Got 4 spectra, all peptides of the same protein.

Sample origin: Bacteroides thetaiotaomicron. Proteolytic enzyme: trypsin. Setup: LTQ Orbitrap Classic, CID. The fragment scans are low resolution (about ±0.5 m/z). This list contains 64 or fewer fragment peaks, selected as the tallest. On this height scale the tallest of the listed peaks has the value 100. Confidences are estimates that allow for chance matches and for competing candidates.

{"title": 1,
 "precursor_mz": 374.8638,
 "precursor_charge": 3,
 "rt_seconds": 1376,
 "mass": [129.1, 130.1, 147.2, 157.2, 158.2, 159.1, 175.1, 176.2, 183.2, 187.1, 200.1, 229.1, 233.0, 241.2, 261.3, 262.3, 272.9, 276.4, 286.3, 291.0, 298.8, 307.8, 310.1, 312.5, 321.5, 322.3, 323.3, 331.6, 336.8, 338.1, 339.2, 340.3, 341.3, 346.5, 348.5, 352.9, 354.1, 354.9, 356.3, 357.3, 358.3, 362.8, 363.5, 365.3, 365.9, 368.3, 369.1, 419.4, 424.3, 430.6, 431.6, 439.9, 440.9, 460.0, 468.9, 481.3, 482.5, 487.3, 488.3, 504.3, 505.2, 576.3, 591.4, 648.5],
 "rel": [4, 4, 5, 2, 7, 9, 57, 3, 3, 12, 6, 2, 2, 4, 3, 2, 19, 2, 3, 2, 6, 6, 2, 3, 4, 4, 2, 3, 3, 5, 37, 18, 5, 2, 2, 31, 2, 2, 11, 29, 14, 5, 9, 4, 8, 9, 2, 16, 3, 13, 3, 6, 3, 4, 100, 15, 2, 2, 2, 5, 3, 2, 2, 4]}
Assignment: DAVKEVGNYK
Match confidence: 0.99
Matched peaks:
ion	m/z
y1	147.2
y2	310.1
y3	424.3
y4	481.3
y7++	419.4
y8++	468.9
b2	187.1
a2	159.1
y4 iso1	482.5

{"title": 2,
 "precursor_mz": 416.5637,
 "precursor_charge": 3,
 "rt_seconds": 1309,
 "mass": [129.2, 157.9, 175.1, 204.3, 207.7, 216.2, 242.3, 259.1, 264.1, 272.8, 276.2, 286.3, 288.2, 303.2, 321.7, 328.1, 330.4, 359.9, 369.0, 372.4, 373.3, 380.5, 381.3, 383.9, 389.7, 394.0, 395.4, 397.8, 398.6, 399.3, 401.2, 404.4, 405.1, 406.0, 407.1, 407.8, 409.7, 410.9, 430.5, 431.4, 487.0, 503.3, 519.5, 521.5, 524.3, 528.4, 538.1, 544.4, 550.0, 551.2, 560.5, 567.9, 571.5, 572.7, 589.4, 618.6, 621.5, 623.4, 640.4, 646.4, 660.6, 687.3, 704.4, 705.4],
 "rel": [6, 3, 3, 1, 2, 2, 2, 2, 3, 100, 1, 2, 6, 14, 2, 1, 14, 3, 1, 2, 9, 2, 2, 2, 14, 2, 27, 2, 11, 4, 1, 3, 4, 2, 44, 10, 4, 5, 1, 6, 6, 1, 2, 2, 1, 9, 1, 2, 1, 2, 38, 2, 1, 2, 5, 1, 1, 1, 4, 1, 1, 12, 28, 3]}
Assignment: KM[Oxidation]LAEDLKQR
Match confidence: 0.99
Matched peaks:
ion	m/z
y1	175.1
y2	303.2
y3	431.4
y4++	272.8
y5++	330.4
y8++	487.0
y9++	560.5
b5	589.4
b6	704.4
b2-NH3	259.1
b9-H2O++	528.4
b6 iso1	705.4

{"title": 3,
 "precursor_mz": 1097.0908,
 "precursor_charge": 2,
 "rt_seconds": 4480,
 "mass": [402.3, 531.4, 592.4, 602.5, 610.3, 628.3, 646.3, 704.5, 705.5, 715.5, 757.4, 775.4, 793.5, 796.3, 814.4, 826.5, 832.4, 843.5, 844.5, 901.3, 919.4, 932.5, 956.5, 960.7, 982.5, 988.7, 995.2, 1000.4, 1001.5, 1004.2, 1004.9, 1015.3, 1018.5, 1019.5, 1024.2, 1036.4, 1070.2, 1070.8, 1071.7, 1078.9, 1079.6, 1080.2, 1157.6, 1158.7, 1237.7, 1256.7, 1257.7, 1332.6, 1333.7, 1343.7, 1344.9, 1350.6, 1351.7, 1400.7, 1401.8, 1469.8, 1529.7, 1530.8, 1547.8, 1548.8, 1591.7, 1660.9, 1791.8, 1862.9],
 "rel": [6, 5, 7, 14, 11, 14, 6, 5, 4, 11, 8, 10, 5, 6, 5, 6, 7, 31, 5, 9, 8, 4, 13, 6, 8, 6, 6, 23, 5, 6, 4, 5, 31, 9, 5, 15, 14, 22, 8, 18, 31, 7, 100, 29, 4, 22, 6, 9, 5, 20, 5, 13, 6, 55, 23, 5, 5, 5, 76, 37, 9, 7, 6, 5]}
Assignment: VSSTGTIFGSVSNIQIAEALAK
Match confidence: 0.99
Matched peaks:
ion	m/z
y4	402.3
y5	531.4
y6	602.5
y7	715.5
y8	843.5
y9	956.5
y11	1157.6
y12	1256.7
y13	1343.7
y14	1400.7
y15	1547.8
y16	1660.9
y19++	960.7
y20++	1004.2
b7	646.3
b8	793.5
b11	1036.4
b13	1237.7
b14	1350.6
b16	1591.7
b18	1791.8
b19	1862.9
y8-NH3	826.5
y15-H2O	1529.7
b7-H2O	628.3
b8-H2O	775.4
b9-H2O	832.4
b10-H2O	919.4
b11-H2O	1018.5
b14-H2O	1332.6
y8 iso1	844.5
b11-H2O iso1	1019.5
y11 iso1	1158.7
y12 iso1	1257.7
y13 iso1	1344.9
b14 iso1	1351.7
y14 iso1	1401.8
y15 iso1	1548.8

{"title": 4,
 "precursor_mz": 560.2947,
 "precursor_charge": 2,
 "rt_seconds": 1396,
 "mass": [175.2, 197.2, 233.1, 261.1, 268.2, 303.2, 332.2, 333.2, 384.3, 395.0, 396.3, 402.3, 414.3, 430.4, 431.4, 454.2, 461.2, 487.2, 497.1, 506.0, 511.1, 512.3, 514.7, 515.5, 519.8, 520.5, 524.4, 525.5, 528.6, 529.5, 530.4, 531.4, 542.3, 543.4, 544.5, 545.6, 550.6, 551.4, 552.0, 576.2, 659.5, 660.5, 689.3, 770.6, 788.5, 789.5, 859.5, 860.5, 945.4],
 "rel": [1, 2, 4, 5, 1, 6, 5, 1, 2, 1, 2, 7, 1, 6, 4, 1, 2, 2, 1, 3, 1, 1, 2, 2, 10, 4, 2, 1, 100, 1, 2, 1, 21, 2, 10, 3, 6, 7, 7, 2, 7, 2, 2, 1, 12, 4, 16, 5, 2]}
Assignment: M[Oxidation]LAEDLKQR
Match confidence: 0.99
Matched peaks:
ion	m/z
y1	175.2
y2	303.2
y4	544.5
y5	659.5
y6	788.5
y7	859.5
y7++	430.4
b2	261.1
b3	332.2
b5	576.2
a2	233.1
p-H2O++	551.4
y4 iso1	545.6
y5 iso1	660.5
y7 iso1	860.5

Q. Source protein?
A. Large ribosomal subunit protein bL9 (rplI, Q8A5S7).

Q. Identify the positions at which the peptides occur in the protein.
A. KMLAEDLKQR (45-54), MLAEDLKQR (46-54), VSSTGTIFGSVSNIQIAEALAK (83-104), DAVKEVGNYK (118-127).

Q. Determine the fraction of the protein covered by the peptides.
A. The covered part amounts to 42 of 147 residues (29%).